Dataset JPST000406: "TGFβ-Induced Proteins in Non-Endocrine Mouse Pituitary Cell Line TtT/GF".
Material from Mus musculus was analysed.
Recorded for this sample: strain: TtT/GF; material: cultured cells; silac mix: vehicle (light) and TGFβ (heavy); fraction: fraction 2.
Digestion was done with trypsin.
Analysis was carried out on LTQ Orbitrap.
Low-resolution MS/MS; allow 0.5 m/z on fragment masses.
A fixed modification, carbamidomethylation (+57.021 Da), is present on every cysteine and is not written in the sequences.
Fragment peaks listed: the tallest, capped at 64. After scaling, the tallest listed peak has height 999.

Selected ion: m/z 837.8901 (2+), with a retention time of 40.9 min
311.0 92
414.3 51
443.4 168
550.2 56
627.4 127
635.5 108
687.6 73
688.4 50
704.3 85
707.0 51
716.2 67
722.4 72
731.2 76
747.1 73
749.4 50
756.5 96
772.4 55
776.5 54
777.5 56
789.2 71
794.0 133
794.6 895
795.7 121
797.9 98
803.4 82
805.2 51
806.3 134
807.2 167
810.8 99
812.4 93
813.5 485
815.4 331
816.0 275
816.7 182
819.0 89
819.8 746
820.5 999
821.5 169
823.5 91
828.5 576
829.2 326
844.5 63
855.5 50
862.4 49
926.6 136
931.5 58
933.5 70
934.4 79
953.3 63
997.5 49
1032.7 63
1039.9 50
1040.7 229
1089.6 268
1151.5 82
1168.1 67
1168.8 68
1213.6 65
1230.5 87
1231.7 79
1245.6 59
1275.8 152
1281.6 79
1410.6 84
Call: YTELQNLGETDEEK(+6.02)
Assignment confidence: 99%
Alternative assignments: none in contention
Modifications: a heavy SILAC label on K14 | Molecular formula: C64[13C]6H109N17O30 | Precursor error: -4.2 ppm | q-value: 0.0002 | Observed mass: 1673.766 Da | Order taken from the database: Y1-T2, E3-Q5, T10-K14
Ions assigned: 627.4: y5, 635.5: b5, 749.4: b6, 756.5: y6, 813.5: y7, 828.5: parent-18^2, 844.5: b7-18, 862.4: b7, 926.6: y8, 1040.7: y9, 1151.5: y10-17, 1410.6: y12